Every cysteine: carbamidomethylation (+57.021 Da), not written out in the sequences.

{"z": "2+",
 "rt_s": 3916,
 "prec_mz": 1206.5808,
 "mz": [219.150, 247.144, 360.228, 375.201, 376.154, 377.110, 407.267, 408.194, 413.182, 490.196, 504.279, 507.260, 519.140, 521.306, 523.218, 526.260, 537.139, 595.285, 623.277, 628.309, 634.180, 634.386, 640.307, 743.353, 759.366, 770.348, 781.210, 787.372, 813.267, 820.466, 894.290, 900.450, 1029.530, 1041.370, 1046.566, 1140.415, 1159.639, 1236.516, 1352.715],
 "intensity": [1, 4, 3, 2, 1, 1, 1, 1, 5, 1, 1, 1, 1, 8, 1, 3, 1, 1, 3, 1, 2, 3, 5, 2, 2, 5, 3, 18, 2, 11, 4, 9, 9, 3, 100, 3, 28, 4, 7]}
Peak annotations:
1046.566,y8
1159.639,y9
787.372,int. PEWLNF
820.466,y6
1029.530,y8-NH3
521.306,y4
640.307,int. PEWLN
413.182,int. PEW
247.144,b2
634.386,y5
1140.415,b9
360.228,b3
526.260,int. IPEW
375.201,int. LNF
490.196,int. IM(+15.99)DN
504.279,y4-NH3
219.150,a2
407.267,y3
408.194,int. FIM(+15.99)
523.218,int. FIM(+15.99)D
537.139,int. M(+15.99)DNC
376.154,int. IM(+15.99)D
377.110,int. M(+15.99)DN
507.260,b4
Suggested sequence: VFIM(+15.99)DNCEDIIPEWLNFIK
Match probability: 99%
Error: -2.9 ppm | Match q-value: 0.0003 | Protein match: Histidine kinase/HSP90-like ATPase domain-containing protein (PPAR00522_LOCUS4329, A0A7S0YC02) | Residues: 337-355 | Precursor neutral mass: 2411.147 Da | Residues whose order the peaks leave open: V1-F2, D5-D9, P12-E13, F17-K19

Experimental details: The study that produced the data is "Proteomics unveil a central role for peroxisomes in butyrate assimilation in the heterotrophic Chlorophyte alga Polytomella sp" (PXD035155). In terms of species, the sample is from Polytomella sp. SAG 198.80. Sample details: strain: SAG 198.80; material: cells; medium: HBP medium with butyrate (1 gC/L); time: exponential growth phase. The peptides result from digestion with trypsin. Run on Q Exactive HF.